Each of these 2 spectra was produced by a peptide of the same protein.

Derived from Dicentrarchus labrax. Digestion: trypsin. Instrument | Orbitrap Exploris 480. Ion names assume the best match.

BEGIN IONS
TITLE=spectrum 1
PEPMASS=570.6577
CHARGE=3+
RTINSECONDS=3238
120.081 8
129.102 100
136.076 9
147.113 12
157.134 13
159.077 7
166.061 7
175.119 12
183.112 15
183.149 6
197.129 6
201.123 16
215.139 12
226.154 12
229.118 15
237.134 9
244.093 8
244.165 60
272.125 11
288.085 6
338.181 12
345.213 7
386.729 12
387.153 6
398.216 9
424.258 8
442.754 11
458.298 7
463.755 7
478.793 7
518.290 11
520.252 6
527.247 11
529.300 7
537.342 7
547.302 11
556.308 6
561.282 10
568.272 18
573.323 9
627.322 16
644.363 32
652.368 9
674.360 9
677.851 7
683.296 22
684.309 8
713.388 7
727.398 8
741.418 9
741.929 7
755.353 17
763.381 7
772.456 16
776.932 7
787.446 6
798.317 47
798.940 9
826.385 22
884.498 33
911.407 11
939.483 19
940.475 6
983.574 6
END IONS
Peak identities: 147.113 -> y1 +K, 398.216 -> y3 +HN, 561.282 -> y4 +Y, 674.360 -> y5 +L, 787.446 -> y6 +L, 884.498 -> y7 +P, 442.754 -> y7^2, 983.574 -> y8 +V, 798.940 -> y14^2, 229.118 -> b2 +LN(deam), 727.398 -> b7, 129.102 -> y1-18, 201.123 -> a2, 136.076 -> Imm-Y
Potential peptides:
- LN(deam)GDVVKVPLLYHNK, probability 99%

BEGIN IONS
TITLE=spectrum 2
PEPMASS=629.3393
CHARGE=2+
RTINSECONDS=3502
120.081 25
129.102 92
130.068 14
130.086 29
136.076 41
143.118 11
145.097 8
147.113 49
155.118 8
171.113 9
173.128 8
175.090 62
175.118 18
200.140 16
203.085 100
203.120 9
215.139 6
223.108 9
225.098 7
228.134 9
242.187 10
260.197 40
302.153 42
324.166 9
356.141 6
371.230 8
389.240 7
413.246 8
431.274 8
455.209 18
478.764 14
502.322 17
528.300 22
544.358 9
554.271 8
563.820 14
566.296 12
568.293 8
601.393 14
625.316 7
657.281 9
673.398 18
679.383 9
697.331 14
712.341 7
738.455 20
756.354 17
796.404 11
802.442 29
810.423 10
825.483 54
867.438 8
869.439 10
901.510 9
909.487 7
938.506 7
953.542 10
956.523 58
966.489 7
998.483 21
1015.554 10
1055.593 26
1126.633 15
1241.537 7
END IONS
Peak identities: 147.113 -> y1 +K, 260.197 -> y2 +L, 389.240 -> y3 +E, 502.322 -> y4 +I, 601.393 -> y5 +V, 738.455 -> y6 +H, 825.483 -> y7 +S, 413.246 -> y7^2, 956.523 -> y8 +M, 478.764 -> y8^2, 1055.593 -> y9 +V, 528.300 -> y9^2, 1126.633 -> y10 +A, 563.820 -> y10^2, 203.085 -> b2 +MA, 302.153 -> b3 +V, 657.281 -> b6 +MSH, 756.354 -> b7 +V, 869.439 -> b8 +I, 998.483 -> b9 +E, 129.102 -> y1-18, 130.086 -> y1-17, 242.187 -> y2-18, 371.230 -> y3-18, 938.506 -> y8-18, 175.090 -> a2, 143.118 -> AV-28 internal, 171.113 -> AV internal, 225.098 -> SH internal, 324.166 -> SHV internal, 356.141 -> MSH internal, 455.209 -> VMSH internal
Potential peptides:
- MAVMSHVIELK, probability 99%

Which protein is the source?
Serpin peptidase inhibitor, clade G (C1 inhibitor), member 1 (serping1, A0A8C4IUI1).

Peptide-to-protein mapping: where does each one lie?
LNGDVVKVPLLYHNK (414-428), MAVMSHVIELK (430-440).

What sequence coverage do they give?
Coverage: 26 of 598 residues, 4%.